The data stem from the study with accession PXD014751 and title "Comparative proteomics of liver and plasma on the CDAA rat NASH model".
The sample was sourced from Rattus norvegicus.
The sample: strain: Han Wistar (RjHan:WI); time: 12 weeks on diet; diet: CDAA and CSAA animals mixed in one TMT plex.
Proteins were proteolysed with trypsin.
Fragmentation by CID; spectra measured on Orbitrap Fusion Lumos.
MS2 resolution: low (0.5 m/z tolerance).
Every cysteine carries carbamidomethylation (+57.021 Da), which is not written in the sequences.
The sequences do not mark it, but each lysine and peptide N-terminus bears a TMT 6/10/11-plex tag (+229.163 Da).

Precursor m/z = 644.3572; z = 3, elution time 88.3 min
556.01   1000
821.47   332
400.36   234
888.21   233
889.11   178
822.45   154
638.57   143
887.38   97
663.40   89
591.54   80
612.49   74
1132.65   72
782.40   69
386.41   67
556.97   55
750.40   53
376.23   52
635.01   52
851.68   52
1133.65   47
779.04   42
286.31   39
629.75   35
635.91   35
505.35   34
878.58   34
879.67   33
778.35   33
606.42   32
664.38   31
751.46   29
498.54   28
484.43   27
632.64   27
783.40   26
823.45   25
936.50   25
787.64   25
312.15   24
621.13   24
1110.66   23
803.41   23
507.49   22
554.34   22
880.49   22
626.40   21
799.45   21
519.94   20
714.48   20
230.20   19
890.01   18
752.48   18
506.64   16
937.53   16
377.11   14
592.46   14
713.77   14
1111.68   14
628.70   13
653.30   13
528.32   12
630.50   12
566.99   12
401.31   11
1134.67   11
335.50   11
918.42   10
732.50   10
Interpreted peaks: 505.35 is y2+ +EK | 606.42 is y3+ +T | 663.40 is y4+ +G | 750.40 is y5+ +S | 821.47 is y6+ +A | 936.50 is y7+ +D | 1132.65 is y9+ +PV | 286.31 is b4++ | 799.45 is b6+ +VE | 400.36 is b6++ | 498.54 is b8++ +PV | 1110.66 is b9+ +D | 556.01 is b9++ | 591.54 is b10++ +A | 635.01 is b11++ +S | 778.35 is b14++ +GTE | 803.41 is y6-H2O+ | 554.34 is b4-NH3+ | 782.40 is b6-NH3+ | 638.57 is precursor-H2O+++ | 664.38 is y4+ M+1 | 751.46 is y5+ M+1 | 783.40 is b6-NH3+ M+1 | 822.45 is y6+ M+1 | 937.53 is y7+ M+1 | 1111.68 is b9+ M+1 | 1133.65 is y9+ M+1
Likeliest peptide: GGARVEPVDASGTEK
Certainty: firm, 99%
PTMs: only the fixed ones; Molecular formula: C76[13C]8H141N21[15N]2O28; Precursor mass error: -1.4 ppm; Protein match: 4-trimethylaminobutyraldehyde dehydrogenase (Aldh9a1, Q9JLJ3); Residues: 16-30; Taxon: Rattus norvegicus; Order not fixed by the main ion series: G1-R4, V5-E6, P7-V8